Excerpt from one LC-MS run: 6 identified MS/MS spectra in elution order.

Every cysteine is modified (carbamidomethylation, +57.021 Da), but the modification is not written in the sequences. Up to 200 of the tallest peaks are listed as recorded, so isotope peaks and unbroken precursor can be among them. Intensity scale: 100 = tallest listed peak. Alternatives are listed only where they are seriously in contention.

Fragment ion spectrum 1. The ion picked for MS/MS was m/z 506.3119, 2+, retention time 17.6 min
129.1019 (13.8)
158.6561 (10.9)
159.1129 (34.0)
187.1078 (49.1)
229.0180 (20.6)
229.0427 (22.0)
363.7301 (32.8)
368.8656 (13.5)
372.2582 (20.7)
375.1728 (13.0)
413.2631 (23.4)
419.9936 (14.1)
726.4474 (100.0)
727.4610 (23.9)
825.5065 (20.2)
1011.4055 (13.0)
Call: SVVPEKPKK
Estimated confidence: very likely
Interpreted peaks: 726.4474 y_6+; 187.1078 b_2+; 159.1129 a_2+; 363.7301 y_6++; 413.2631 y_7++; 372.2582 y_3+; 825.5065 y_7+; 129.1019 y_1-H2O+

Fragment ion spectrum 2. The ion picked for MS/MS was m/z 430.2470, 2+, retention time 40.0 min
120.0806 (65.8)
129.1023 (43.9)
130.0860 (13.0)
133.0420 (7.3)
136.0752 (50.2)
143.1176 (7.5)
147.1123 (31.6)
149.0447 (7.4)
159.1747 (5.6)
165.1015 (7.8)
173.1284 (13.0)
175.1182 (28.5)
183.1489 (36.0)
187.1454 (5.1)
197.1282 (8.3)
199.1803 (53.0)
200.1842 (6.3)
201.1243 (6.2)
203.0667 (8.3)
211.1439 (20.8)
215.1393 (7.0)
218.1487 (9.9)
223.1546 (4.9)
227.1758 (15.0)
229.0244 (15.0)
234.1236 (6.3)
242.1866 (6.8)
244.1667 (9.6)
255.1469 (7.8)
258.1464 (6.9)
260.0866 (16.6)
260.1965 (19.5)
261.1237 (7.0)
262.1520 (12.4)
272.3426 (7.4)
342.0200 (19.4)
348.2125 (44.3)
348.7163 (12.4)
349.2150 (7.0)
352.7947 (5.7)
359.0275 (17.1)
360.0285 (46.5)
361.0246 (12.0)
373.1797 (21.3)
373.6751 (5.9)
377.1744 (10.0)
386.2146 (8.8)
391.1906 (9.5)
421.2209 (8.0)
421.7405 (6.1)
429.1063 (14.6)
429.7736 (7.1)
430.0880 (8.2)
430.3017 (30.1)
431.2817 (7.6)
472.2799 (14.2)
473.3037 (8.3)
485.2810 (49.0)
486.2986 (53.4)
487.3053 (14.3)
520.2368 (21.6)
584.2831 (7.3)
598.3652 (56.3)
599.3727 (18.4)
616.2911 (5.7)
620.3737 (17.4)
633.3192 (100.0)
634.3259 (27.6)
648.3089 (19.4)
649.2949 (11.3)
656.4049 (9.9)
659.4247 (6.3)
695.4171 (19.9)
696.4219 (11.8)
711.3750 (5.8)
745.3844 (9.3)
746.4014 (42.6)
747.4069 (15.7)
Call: ILLEESR
Estimated confidence: near certain
Interpreted peaks: 633.3192 y_5+; 199.1803 a_2+; 746.4014 y_6+; 175.1182 y_1+; 634.3259 y_5+ M+1; 520.2368 y_4+; 373.1797 y_3-H2O+; 747.4069 y_6+ M+1; 227.1758 b_2+; 262.1520 y_2+; 391.1906 y_3+; 200.1842 a_2+ M+1; 421.7405 parent-NH3++; 616.2911 y_5-NH3+

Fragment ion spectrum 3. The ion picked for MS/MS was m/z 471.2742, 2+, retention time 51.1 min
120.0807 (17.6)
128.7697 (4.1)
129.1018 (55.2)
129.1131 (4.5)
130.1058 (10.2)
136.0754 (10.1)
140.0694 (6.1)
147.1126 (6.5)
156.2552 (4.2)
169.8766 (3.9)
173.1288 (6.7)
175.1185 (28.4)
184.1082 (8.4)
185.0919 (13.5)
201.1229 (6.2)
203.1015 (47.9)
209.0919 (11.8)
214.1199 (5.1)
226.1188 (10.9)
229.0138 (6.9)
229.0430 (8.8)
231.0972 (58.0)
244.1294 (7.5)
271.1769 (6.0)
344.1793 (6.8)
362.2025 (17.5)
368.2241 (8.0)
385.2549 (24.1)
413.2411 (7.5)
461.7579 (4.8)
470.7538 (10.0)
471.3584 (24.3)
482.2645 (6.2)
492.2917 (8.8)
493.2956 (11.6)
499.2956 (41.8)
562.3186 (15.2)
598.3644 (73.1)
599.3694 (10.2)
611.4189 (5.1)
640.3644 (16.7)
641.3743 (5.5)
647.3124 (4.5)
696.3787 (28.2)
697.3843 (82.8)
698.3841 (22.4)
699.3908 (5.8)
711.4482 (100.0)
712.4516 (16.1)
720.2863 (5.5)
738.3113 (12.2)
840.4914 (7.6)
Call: TEIVNPLR
Estimated confidence: near certain
Interpreted peaks: 711.4482 y_6+; 598.3644 y_5+; 231.0972 b_2+; 203.1015 a_2+; 499.2956 y_4+; 175.1185 y_1+; 385.2549 y_3+; 712.4516 y_6+ M+1; 599.3694 y_5+ M+1; 368.2241 y_3-NH3+; 840.4914 y_7+; 344.1793 b_3+; 271.1769 y_2-NH3+; 214.1199 VN internal; 129.1131 imm. R

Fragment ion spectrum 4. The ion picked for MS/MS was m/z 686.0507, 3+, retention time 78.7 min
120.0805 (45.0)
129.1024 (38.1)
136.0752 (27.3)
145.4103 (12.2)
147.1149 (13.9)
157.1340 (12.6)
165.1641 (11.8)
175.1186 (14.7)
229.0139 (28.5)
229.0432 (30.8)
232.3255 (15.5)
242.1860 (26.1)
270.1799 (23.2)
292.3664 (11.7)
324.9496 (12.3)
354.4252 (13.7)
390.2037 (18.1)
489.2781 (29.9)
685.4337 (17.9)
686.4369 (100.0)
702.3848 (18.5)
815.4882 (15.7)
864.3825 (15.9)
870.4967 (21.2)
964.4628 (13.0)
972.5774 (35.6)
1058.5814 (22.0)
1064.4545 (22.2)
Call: KIQVSVTNLEELNVVQSR
Estimated confidence: very likely
Interpreted peaks: 489.2781 y_4+; 242.1860 b_2+; 870.4967 b_8+; 702.3848 y_6+; 390.2037 y_3+; 815.4882 y_7+; 175.1186 y_1+

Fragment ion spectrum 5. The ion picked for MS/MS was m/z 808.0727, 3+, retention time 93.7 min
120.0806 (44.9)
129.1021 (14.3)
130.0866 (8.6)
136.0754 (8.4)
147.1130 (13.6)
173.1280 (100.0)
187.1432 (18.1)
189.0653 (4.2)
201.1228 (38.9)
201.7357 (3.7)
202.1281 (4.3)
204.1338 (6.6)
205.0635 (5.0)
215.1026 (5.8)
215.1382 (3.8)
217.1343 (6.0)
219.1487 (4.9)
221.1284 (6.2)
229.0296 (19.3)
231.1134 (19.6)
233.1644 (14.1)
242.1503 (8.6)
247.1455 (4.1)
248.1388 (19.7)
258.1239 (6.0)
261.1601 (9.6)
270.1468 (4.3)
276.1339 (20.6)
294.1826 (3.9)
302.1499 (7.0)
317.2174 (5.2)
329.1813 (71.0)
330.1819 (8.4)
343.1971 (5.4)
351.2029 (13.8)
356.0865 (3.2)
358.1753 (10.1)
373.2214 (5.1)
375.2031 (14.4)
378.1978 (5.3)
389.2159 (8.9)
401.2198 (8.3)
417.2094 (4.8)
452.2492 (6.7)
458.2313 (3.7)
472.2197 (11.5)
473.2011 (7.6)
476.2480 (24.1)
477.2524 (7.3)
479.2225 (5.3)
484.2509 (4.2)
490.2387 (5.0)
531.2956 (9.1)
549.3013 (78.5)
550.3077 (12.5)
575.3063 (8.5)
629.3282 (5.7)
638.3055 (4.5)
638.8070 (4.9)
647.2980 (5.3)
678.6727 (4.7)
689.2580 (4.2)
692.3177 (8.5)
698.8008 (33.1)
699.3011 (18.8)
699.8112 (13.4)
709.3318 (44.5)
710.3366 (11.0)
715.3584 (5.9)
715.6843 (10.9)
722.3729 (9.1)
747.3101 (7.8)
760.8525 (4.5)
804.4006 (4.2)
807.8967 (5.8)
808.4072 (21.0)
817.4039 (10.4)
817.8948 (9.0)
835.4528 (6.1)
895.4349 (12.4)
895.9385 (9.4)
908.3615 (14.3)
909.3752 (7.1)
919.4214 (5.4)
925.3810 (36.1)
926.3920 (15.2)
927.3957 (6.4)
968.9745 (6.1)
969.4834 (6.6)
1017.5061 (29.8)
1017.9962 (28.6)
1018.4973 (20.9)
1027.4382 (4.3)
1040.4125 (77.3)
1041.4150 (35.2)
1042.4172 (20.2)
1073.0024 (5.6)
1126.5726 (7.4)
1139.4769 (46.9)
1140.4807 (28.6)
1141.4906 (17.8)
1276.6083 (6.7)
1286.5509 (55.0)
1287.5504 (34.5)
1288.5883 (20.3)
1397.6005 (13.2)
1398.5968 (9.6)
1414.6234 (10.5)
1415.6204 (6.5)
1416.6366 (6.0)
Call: LFQPFGVIDECTVLRGPDGSSK
Estimated confidence: very likely
Interpreted peaks: 120.0806 imm. F; 1017.5061 y_19++; 1288.5883 b_11-H2O+; 129.1021 y_1-H2O+; 233.1644 a_2+; 147.1130 y_1+; 895.4349 y_17++; 817.4039 y_15++; 261.1601 b_2+; 895.9385 y_17++ M+1; 389.2159 b_3+; 130.0866 y_1-NH3+; 1276.6083 y_12+; 969.4834 y_18++ M+1; 968.9745 y_18++; 1073.0024 y_20-NH3++; 647.2980 y_7+; 378.1978 y_4+; 638.8070 y_12++; 678.6727 y_19+++; 760.8525 y_14++

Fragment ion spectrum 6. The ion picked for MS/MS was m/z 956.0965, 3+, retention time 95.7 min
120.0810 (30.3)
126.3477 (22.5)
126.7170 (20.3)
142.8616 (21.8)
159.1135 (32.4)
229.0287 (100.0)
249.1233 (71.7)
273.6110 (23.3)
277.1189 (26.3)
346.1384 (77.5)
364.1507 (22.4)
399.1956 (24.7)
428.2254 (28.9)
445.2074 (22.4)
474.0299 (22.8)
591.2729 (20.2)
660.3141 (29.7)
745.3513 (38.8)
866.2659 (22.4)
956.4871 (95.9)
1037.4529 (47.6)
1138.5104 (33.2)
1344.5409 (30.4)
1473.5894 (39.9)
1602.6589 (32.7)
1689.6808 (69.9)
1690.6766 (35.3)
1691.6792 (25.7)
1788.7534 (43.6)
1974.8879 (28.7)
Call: EFSVQSLTSVVSEECFYETESHGKS
Estimated confidence: very likely
Interpreted peaks: 346.1384 b_3-H2O+; 249.1233 a_2+; 1689.6808 y_14+; 1037.4529 y_9+; 1788.7534 y_15+; 1473.5894 y_12+; 745.3513 y_7+; 1690.6766 y_14+ M+1; 1138.5104 y_20++; 1602.6589 y_13+; 1344.5409 y_11+; 120.0810 imm. F; 428.2254 y_4+; 1974.8879 b_17-H2O+; 277.1189 b_2+; 1691.6792 y_14+ M+2; 364.1507 b_3+; 445.2074 b_4-H2O+; 591.2729 b_5+

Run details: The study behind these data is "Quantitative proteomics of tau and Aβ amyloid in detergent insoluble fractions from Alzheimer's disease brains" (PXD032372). Organism(s): Homo sapiens. Experimental condition: material: frontal cortex; clinical group: Alzheimer's disease. Proteolysis was carried out with trypsin. Peptides were fragmented with HCD and the spectra were recorded on Orbitrap Eclipse.